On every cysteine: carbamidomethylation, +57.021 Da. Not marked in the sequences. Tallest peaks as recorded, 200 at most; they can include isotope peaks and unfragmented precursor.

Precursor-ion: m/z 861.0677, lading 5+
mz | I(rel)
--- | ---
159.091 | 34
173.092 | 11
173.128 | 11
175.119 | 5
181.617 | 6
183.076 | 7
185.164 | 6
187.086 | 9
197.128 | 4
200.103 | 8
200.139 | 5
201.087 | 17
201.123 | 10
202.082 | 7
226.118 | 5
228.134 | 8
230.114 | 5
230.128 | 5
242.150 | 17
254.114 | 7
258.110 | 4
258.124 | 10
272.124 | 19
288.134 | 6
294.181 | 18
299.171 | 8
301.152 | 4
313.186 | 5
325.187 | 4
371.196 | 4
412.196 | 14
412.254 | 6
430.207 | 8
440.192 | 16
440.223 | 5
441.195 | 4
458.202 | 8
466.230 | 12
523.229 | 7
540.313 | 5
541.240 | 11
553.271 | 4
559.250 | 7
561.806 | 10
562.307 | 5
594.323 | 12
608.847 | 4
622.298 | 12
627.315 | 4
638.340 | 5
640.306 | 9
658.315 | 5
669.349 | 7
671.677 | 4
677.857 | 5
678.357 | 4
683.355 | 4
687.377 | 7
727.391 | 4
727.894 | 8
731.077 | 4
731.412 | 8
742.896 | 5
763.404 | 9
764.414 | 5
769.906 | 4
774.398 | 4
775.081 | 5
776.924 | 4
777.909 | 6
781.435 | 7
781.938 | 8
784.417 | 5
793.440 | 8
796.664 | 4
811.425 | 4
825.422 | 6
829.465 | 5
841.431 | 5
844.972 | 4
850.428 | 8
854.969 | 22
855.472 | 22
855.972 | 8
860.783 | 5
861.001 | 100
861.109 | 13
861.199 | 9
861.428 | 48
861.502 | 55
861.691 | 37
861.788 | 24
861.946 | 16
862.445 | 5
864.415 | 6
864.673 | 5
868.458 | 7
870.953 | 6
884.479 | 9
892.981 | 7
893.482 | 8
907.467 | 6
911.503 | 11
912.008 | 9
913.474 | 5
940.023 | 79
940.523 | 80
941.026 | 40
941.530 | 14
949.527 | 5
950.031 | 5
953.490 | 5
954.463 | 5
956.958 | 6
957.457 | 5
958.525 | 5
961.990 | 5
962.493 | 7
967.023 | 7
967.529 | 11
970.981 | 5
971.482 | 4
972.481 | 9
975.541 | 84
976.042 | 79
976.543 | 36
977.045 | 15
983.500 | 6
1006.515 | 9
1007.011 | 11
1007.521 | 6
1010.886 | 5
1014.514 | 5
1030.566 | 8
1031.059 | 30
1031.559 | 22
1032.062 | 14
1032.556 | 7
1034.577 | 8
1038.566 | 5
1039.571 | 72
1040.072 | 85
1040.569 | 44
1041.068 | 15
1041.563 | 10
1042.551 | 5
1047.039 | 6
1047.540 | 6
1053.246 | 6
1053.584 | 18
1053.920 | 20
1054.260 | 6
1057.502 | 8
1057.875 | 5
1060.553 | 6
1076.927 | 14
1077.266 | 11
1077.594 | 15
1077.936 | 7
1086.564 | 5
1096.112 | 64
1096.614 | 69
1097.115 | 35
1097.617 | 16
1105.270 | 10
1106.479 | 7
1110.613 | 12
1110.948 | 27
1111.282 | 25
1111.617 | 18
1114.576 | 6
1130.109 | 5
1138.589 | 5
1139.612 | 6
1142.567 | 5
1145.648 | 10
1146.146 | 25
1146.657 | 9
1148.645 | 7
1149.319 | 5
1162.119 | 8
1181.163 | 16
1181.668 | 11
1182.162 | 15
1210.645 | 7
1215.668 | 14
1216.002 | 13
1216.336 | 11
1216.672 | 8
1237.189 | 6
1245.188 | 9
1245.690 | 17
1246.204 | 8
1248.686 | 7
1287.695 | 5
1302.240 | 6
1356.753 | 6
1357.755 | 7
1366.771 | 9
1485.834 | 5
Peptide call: EAAWTVSNITAGNQKQIQAVIQAGIFQQLRTVLEKGDFK
Reliability: 99%
Modified residues: none
Chemical formula: C192H310N54O58
Mass error: +1.2 ppm
Matched intensity: 66%
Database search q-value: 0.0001
Interpreted peaks: 159.091 [imm(W)], 173.092 [a2], 173.128 [int(TV-CO)], 183.076 [b2-H2O], 200.103 [int(QA)], 200.139 [int(NI-CO)], 201.087 [b2], 201.123 [int(TV)], 202.082 [int(SN)], 228.134 [int(NI)], 230.114 [int(TAG)], 230.128 [int(AW-CO)], 242.150 [int(QI)], 254.114 [b3-H2O], 258.124 [int(AW)], 272.124 [b3], 288.134 [int(WT)], 294.181 [y2], 299.171 [int(QAV)], 301.152 [int(VSN)], 313.186 [int(IQA)], 412.254 [int(IQAV)], 430.207 [a4], 440.192 [b4-H2O], 441.195 [b4-H2O iso1], 458.202 [b4], 466.230 [y4], 541.240 [b5-H2O], 559.250 [b5], 594.323 [y5], 640.306 [b6-H2O], 658.315 [b6], 731.077 [y19(3+)], 731.412 [y19(3+) iso1], 781.435 [y13(2+)], 781.938 [y13(2+) iso1], 850.428 [b16(2+)], 854.969 [y14(2+)], 855.472 [y14(2+) iso1], 855.972 [y14(2+) iso2], 911.503 [y15(2+)], 912.008 [y15(2+) iso1], 940.023 [y16(2+)], 940.523 [y16(2+) iso1], 941.026 [y16(2+) iso2], 941.530 [y16(2+) iso3], 954.463 [b9-H2O], 961.990 [b18-H2O(2+)], 962.493 [b18-H2O(2+) iso1], 967.023 [y17-NH3(2+)], 967.529 [y17-NH3(2+) iso1], 970.981 [b18(2+)], 971.482 [b18(2+) iso1], 972.481 [b9], 975.541 [y17(2+)], 976.042 [y17(2+) iso1], 976.543 [y17(2+) iso2], 977.045 [y17(2+) iso3], 1006.515 [b19(2+)], 1007.011 [b19(2+) iso1], 1007.521 [b19(2+) iso2], 1030.566 [y18-H2O(2+)], 1031.059 [y18-NH3(2+)], 1031.559 [y18-NH3(2+) iso1], 1032.062 [y18-NH3(2+) iso2], 1032.556 [y18-NH3(2+) iso3], 1039.571 [y18(2+)], 1040.072 [y18(2+) iso1], 1040.569 [y18(2+) iso2], 1041.068 [y18(2+) iso3], 1047.039 [b20-H2O(2+)], 1047.540 [b20-H2O(2+) iso1], 1053.246 [y28(3+)], 1053.584 [y28(3+) iso1], 1053.920 [y28(3+) iso2], 1054.260 [y28(3+) iso3], 1076.927 [y29(3+)], 1077.266 [y29(3+) iso1], 1077.594 [y29(3+) iso2], 1077.936 [y29(3+) iso3], 1096.112 [y19(2+)], 1096.614 [y19(2+) iso1], 1097.115 [y19(2+) iso2], 1097.617 [y19(2+) iso3], 1110.613 [y30(3+)], 1110.948 [y30(3+) iso1], 1111.282 [y30(3+) iso2], 1111.617 [y30(3+) iso3], 1145.648 [y20(2+)], 1146.146 [y20(2+) iso1], 1146.657 [y20(2+) iso2], 1181.163 [y21(2+)], 1181.668 [y21(2+) iso1], 1182.162 [y21(2+) iso2], 1245.188 [y22(2+)], 1245.690 [y22(2+) iso1], 1356.753 [y24-H2O(2+)]

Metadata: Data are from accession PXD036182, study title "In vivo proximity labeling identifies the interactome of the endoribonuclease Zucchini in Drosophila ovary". The sample was sourced from Drosophila melanogaster. Recorded for this sample: material: ovary; genotype: transgenic Zucchini-TurboID; treatment: bait: Zucchini-TurboID; extract: streptavidin-enriched biotinylated peptides. Proteolysis was carried out with trypsin. Setup: Orbitrap Eclipse, HCD.